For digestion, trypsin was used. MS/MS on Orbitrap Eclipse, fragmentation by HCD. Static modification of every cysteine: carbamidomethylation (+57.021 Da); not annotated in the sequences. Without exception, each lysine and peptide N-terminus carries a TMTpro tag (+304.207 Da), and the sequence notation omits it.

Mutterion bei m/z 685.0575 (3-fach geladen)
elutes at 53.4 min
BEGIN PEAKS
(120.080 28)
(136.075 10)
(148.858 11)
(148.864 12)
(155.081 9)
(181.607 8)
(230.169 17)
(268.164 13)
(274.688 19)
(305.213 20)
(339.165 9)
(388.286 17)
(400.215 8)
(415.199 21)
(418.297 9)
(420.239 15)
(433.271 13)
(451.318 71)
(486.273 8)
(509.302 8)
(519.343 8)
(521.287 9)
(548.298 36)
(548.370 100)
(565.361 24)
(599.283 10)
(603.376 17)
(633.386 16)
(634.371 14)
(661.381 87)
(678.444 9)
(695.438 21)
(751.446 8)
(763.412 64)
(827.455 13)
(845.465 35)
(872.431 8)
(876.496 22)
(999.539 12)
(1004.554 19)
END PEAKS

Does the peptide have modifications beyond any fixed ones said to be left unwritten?
Negative.

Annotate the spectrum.
451.32 is y_1, 565.36 is y_2, 678.44 is y_3, 521.29 is b_2, 634.37 is b_3, 763.41 is b_4, 876.50 is b_5, 1004.55 is b_6, 305.21 is intact tag

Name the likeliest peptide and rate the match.
TDLEIQIEELNK - 98%
Probably co-isolated: DQIPSPGLM(ox)VFPK (3+), giving 548.30 is b_2, 548.37 is y_2, 661.38 is b_3, 695.44 is y_3, 845.47 is b_5, 999.54 is b_7